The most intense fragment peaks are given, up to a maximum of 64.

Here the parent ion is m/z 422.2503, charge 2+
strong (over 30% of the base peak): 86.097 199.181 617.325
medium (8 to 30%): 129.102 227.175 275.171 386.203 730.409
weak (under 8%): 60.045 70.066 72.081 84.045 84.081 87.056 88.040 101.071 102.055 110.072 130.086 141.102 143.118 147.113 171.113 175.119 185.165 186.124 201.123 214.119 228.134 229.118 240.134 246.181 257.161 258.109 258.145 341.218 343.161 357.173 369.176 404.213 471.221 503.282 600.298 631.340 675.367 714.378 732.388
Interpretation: LLNVEQK
Confidence: secure
Next best: none found
Mods: none; Chemical formula: C37H66N10O12; Error: -0.1 ppm; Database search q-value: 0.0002; Source protein: Elongation factor 2 (fusA, A0A060HQK7); Residues: 684-690; Organism: Nitrososphaera viennensis; Precursor neutral mass: 842.486 Da; Order taken from the database: none
Peaks accounted for: y1 147.113; y2 275.171; y3 404.213; y4 503.282; y5 617.325; y6 730.409; b2 227.175; b3 341.218; y1-H2O 129.102; y1-NH3 130.086; y2-H2O 257.161; y2-NH3 258.145; y3-H2O 386.203; y5-NH3 600.298; a2 199.181; int(NV-CO) 186.124; int(VE-CO) 201.123; int(NV) 214.119; int(LN) 228.134; int(VE) 229.118; int(EQ) 258.109; int(NVE) 343.161; int(VEQ) 357.173; int(NVEQ) 471.221; immonium V 72.081; immonium E-H2O 84.045; immonium K-NH3 84.081; immonium L/I 86.097; immonium N 87.056; immonium Q 101.071; immonium E 102.055

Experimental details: Organism: Nitrososphaera viennensis EN76. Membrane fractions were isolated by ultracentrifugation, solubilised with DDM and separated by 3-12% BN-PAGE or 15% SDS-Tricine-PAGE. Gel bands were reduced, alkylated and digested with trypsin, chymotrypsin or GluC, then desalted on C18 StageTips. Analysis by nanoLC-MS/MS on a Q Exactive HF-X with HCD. Sample conditions: strain: EN76; material: membrane fraction; medium: freshwater medium with ammonium chloride and pyruvate; setting: continuous bioreactor culture; extract: n-dodecyl-beta-D-maltoside solubilised membrane proteins, gel bands. Protease used: trypsin. The software merged each recognised isotope cluster into one peak at charge 1.